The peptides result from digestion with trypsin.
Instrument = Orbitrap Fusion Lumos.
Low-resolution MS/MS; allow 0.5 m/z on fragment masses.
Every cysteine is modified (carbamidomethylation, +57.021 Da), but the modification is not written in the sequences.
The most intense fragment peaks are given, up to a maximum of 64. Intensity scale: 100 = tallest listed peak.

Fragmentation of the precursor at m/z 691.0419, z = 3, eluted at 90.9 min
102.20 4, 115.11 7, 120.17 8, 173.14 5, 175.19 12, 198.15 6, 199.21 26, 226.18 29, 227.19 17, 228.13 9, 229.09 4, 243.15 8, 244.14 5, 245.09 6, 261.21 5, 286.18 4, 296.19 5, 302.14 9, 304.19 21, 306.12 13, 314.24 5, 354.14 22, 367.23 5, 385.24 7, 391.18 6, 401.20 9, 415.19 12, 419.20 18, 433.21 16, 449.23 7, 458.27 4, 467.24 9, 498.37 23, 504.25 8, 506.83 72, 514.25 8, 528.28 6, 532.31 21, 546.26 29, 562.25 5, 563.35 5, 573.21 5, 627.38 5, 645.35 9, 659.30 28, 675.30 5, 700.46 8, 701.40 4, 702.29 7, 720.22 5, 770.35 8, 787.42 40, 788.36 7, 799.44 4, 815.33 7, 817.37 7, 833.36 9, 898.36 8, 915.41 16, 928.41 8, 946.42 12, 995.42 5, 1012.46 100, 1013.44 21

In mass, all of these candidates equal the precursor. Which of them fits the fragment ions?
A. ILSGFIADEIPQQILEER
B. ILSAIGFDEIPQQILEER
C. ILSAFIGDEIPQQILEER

C.

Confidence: almost certain, 99%
Identified fragments:
m/z 120.17: imm F
m/z 175.19: y1
m/z 199.21: a2
m/z 296.19: b3-H2O
m/z 304.19: y2
m/z 314.24: b3
m/z 367.23: b4-H2O
m/z 385.24: b4
m/z 415.19: y3-H2O
m/z 433.21: y3
m/z 458.27: y7++
m/z 506.83: y8++
m/z 514.25: b5-H2O
m/z 528.28: y4-H2O
m/z 532.31: b5
m/z 546.26: y4
m/z 563.35: y9++
m/z 627.38: b6-H2O
m/z 645.35: b6
m/z 659.30: y5
m/z 702.29: b7
m/z 787.42: y6
m/z 788.36: y6 M+1
m/z 799.44: b8-H2O
m/z 817.37: b8
m/z 915.41: y7
m/z 946.42: b9
m/z 1012.46: y8
m/z 1013.44: y8 M+1